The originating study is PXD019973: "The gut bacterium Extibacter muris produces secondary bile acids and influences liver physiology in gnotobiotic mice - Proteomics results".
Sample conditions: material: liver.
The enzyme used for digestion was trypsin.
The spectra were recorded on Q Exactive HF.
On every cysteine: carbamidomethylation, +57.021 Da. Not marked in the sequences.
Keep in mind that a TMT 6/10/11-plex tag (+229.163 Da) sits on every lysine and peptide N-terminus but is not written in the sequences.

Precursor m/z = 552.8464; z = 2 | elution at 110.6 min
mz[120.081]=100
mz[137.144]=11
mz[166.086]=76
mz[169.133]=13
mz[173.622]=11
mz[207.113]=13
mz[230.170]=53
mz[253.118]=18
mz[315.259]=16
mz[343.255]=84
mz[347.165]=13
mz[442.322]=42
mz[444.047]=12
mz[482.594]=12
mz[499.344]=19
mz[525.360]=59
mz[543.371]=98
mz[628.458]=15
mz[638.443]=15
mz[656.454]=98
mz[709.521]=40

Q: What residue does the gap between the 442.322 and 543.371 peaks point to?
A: For a gap of 101.049, the match is threonine (T), with residue mass 101.048.

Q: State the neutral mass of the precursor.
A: Subtract 1.00728 from the m/z and multiply the result by 2: 1103.678 Da.

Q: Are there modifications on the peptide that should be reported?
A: Modifications to report: none.

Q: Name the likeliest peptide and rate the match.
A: LVTLPVSF
How sure: firm

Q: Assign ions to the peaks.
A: Imm-F at 120.081; y(1) at 166.086; intact tag at 230.170; y(2) at 253.118; a(1) at 315.259; b(1) at 343.255; b(2) at 442.322; b(3)-H2O at 525.360; b(3) at 543.371; a(4) at 628.458; b(4)-H2O at 638.443; b(4) at 656.454